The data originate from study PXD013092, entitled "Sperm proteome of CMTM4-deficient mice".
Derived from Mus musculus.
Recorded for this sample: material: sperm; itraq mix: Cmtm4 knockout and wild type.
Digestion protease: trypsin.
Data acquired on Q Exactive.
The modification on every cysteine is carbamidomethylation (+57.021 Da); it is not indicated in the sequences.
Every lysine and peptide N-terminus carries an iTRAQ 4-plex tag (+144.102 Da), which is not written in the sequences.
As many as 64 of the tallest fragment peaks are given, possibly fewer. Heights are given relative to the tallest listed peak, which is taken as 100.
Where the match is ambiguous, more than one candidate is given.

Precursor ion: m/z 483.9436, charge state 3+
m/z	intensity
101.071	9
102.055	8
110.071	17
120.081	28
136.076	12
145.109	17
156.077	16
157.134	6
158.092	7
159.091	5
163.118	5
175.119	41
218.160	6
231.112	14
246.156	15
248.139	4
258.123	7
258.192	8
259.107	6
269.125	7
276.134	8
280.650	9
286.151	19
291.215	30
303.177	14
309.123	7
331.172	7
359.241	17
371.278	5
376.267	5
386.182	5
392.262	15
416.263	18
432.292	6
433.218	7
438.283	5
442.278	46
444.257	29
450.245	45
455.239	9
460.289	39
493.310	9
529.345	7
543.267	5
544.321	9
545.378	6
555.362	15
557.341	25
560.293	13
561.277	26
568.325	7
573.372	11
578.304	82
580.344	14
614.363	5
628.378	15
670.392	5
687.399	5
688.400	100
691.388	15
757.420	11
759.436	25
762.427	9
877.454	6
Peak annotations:
175.119  y1
303.177  y2
450.245  y3
578.304  y4
691.388  y5
762.427  y6
877.454  y7
246.156  b1
359.241  b2
460.289  b3
573.372  b4
688.400  b5
759.436  b6
158.092  y1-NH3
286.151  y2-NH3
433.218  y3-NH3
560.293  y4-H2O
561.277  y4-NH3
442.278  b3-H2O
555.362  b4-H2O
670.392  b5-H2O
218.160  a1
432.292  a3
545.378  a4
248.139  internal QF-CO
276.134  internal QF
101.071  Imm-Q
120.081  Imm-F
145.109  intact tag
Plausible peptides: {"TLTIDAIQFQR": 0.99}
PTMs: only the fixed ones
Calculated monoisotopic mass: 1448.8109 Da
Precursor mass error: -1.3 ppm
Matched intensity: 64%
From protein: Carnitine O-palmitoyltransferase 2, mitochondrial (Cpt2, P52825)
Protein positions: 440-450
Species: Mus musculus
Stretches of unproven order: none